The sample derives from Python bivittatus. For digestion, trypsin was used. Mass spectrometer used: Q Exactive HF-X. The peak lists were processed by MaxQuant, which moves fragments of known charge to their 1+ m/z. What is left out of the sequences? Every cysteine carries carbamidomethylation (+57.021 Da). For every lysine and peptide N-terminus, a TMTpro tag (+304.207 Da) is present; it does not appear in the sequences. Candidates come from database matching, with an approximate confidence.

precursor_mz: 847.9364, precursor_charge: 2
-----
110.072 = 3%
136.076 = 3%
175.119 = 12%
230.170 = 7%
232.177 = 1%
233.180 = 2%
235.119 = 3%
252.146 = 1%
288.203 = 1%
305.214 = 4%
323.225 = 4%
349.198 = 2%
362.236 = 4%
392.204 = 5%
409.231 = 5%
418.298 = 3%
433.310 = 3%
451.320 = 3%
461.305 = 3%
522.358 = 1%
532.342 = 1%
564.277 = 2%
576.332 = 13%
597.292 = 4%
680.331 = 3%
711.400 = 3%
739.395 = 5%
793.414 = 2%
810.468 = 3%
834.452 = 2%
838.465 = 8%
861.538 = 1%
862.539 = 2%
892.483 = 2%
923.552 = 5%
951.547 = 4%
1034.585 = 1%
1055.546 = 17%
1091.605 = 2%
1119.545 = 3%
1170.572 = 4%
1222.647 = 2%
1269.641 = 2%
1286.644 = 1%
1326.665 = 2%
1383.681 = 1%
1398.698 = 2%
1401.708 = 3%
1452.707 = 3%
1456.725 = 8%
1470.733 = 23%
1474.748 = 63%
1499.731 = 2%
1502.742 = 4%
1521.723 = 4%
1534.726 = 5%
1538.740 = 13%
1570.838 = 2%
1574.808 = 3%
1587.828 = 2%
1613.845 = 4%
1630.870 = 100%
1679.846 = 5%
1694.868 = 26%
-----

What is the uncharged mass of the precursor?
1693.858 Da [(m/z − 1.00728) × 2].

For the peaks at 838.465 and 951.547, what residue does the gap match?
The peaks are 113.082 apart, matching leucine or isoleucine (L/I) with residue mass 113.084.

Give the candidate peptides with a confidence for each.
{"GVDYVIM(+15.99)GMPHR": "very strong, 98%"}

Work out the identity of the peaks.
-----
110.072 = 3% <H immonium>
136.076 = 3% <Y immonium>
175.119 = 12% <y1>
230.170 = 7% <unknown>
232.177 = 1% <unknown>
233.180 = 2% <unknown>
235.119 = 3% <unknown>
252.146 = 1% <unknown>
288.203 = 1% <unknown>
305.214 = 4% <whole tag>
323.225 = 4% <unknown>
349.198 = 2% <unknown>
362.236 = 4% <b1>
392.204 = 5% <y3-NH3>
409.231 = 5% <y3>
418.298 = 3% <unknown>
433.310 = 3% <a2>
451.320 = 3% <unknown>
461.305 = 3% <b2>
522.358 = 1% <unknown>
532.342 = 1% <unknown>
564.277 = 2% <unknown>
576.332 = 13% <b3>
597.292 = 4% <y5>
680.331 = 3% <y6-CH4SO>
711.400 = 3% <a4>
739.395 = 5% <b4>
793.414 = 2% <y7-CH4SO>
810.468 = 3% <a5>
834.452 = 2% <unknown>
838.465 = 8% <b5>
861.538 = 1% <unknown>
862.539 = 2% <unknown>
892.483 = 2% <y8-CH4SO>
923.552 = 5% <a6>
951.547 = 4% <b6>
1034.585 = 1% <b7-CH4SO>
1055.546 = 17% <y9-CH4SO>
1091.605 = 2% <b8-CH4SO>
1119.545 = 3% <y9>
1170.572 = 4% <y10-CH4SO>
1222.647 = 2% <b9-CH4SO>
1269.641 = 2% <y11-CH4SO>
1286.644 = 1% <b9>
1326.665 = 2% <unknown>
1383.681 = 1% <unknown>
1398.698 = 2% <unknown>
1401.708 = 3% <unknown>
1452.707 = 3% <unknown>
1456.725 = 8% <unknown>
1470.733 = 23% <unknown>
1474.748 = 63% <unknown>
1499.731 = 2% <unknown>
1502.742 = 4% <b11-H2O>
1521.723 = 4% <unknown>
1534.726 = 5% <unknown>
1538.740 = 13% <unknown>
1570.838 = 2% <unknown>
1574.808 = 3% <unknown>
1587.828 = 2% <unknown>
1613.845 = 4% <unknown>
1630.870 = 100% <unknown>
1679.846 = 5% <unknown>
1694.868 = 26% <prec>
-----

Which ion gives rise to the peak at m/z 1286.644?
That's b9 at m/z 1286.644, in other words the first 9 residues (GVDYVIMGM), charge 1+.

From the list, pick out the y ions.
y1, y3, y5 and y9.

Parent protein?
2-oxoglutarate dehydrogenase complex component E1 (OGDH, A0A9F2NUW0), residues 315 to 326.

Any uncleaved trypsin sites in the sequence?
None present.